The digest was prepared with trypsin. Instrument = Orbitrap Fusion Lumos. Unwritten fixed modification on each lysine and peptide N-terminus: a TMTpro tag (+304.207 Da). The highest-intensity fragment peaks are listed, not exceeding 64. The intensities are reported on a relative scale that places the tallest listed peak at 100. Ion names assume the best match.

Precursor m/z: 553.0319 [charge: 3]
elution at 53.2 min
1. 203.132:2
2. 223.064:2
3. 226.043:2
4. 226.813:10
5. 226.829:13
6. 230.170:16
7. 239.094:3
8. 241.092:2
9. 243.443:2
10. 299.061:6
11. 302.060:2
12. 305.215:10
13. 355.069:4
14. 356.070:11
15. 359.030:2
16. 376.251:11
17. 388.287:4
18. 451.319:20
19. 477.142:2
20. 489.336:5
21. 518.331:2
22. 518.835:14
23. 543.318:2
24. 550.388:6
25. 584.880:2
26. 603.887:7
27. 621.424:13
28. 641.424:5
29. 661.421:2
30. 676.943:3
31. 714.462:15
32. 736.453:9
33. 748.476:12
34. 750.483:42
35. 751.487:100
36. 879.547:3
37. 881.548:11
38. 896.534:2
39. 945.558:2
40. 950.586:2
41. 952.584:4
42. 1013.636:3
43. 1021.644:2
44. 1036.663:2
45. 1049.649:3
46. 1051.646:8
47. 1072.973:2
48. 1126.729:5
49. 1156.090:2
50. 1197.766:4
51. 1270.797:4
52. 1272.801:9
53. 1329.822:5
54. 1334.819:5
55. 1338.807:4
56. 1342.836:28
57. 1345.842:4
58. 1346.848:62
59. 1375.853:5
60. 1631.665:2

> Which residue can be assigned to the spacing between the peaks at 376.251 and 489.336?
The difference is 113.085, which corresponds to leucine or isoleucine (L/I), residue mass 113.084.

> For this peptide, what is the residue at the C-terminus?
Lysine, K.

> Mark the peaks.
m/z 451.319: y1
m/z 518.835: b4++
m/z 621.424: y3
m/z 376.251: b1
m/z 305.215: intact tag
m/z 736.453: y4
m/z 603.887: b6++
m/z 550.388: y2
m/z 641.424: y6++
m/z 489.336: b2
m/z 1036.663: b4
m/z 584.880: y5++

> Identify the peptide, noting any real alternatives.
ALKDAVK
P(correct): 0.99
Runners-up: none in contention

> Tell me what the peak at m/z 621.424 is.
The m/z 621.424 peak is y3, meaning the last 3 residues (AVK), charge 1+.